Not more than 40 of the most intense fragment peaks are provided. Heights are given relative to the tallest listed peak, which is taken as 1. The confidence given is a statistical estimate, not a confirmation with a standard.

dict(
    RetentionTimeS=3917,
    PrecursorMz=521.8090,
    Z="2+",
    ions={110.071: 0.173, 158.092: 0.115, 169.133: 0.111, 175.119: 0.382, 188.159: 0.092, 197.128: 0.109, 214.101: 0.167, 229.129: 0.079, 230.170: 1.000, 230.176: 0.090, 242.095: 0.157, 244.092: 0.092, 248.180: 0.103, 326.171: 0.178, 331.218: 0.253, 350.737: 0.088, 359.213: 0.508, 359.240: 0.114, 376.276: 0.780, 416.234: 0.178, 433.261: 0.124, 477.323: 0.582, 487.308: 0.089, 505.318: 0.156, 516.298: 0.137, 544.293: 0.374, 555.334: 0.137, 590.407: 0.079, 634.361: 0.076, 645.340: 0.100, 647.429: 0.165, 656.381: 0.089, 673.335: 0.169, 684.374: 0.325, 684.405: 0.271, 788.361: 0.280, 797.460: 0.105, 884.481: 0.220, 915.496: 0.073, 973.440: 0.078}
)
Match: (tmt)-EPVELAR
Estimated probability: 0.98
Precursor mass error: +1.2 ppm
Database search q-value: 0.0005
Precursor neutral mass: 1041.603 Da
Order taken from the database: P2-V3
Explained peaks:
whole tag	230.17
b1	359.21
y1	175.12
b4	684.37
y6	684.41
a1	331.22
PVE internal	326.17
b3	555.33
y1-NH3	158.09
y3	359.24
b5	797.46
a4	656.38
y2-NH3	229.13
Further peaks fit a co-eluting peptide: (tmt)-EGQEDQGLTK(tmt)/3 at m/z 521.62, with y1 376.28, b2 416.23, y2 477.32, b3 544.29, y3 590.41, y4 647.43, b4 673.34, b5 788.36, b7 973.44

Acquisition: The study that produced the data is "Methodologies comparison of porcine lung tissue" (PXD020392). Sample: Sus scrofa domesticus. Sample details: material: lung tissue; tmt mix: control and hydrogen sulfide inhalation lung samples; fraction: fraction 4. The protease used was trypsin. Instrument: Orbitrap Fusion Lumos; fragmentation: HCD.